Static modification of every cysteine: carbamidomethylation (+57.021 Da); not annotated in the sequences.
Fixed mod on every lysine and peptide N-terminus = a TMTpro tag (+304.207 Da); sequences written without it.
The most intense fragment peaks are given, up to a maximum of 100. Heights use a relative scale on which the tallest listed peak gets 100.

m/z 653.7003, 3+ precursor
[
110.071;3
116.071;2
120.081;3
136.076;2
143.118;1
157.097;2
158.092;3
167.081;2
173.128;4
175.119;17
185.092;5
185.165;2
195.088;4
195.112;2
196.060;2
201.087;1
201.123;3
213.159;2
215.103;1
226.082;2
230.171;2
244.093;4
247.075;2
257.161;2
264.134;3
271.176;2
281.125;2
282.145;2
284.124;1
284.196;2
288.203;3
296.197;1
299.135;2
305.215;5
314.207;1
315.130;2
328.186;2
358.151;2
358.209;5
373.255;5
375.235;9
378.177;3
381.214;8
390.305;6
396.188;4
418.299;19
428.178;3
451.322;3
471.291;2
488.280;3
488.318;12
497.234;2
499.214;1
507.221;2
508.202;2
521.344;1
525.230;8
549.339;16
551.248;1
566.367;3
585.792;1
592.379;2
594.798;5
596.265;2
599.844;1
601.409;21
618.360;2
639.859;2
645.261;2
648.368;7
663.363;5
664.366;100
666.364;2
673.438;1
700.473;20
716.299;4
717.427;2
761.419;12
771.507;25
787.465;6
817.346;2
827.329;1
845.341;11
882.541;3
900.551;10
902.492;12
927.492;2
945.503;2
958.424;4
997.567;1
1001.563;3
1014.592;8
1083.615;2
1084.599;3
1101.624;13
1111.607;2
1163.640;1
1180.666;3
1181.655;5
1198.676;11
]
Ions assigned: 175.119 is y1, 288.203 is y2, 375.235 is y3, 488.318 is y4, 601.409 is y5, 700.473 is y6, 771.507 is y7, 900.551 is y8, 1014.592 is y9, 1101.624 is y10, 1198.676 is y11, 599.844 is y11++, 648.368 is y12++, 418.299 is b1, 549.339 is b2, 664.366 is b3, 761.419 is b4, 945.503 is b6, 158.092 is y1-NH3, 271.176 is y2-NH3, 358.209 is y3-NH3, 471.291 is y4-NH3, 882.541 is y8-H2O, 997.567 is y9-NH3, 1083.615 is y10-H2O, 1084.599 is y10-NH3, 1180.666 is y11-H2O, 1181.655 is y11-NH3, 639.859 is y12-NH3++, 927.492 is b6-H2O, 390.305 is a1, 521.344 is a2, 157.097 is int PS-CO, 167.081 is int PS-H2O, 173.128 is int LS-CO, 185.092 is int PS, 185.165 is int VL-CO, 195.112 is int PP, 201.087 is int EA, 201.123 is int LS, 213.159 is int VL, 226.082 is int NE-H2O, 244.093 is int NE, 247.075 is int MD, 264.134 is int PPS-H2O, 281.125 is int PSN-H2O, 282.145 is int PPS, 284.196 is int AVL, 296.197 is int LLS-H2O, 299.135 is int PSN, 314.207 is int LLS, 315.130 is int NEA, 396.188 is int PPSN, 428.178 is int PSNE, 499.214 is int PSNEA, 525.230 is int PPSNE, 596.265 is int PPSNEA, 305.215 is whole tag
Proposed peptide: LMDPPSNEAVLLSIR (prob. 99%)
Modified residues: only the fixed ones; Elemental formula: C80[13C]7H148N20[15N]2O26S; Calculated monoisotopic mass: 1958.0831 Da; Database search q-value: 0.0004; Neutral mass: 1958.079 Da

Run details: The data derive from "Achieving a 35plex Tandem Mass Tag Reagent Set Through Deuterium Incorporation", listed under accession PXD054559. The analysed material came from Homo sapiens. The sample: material: cells. The proteins were cleaved with trypsin. Fragmentation = HCD.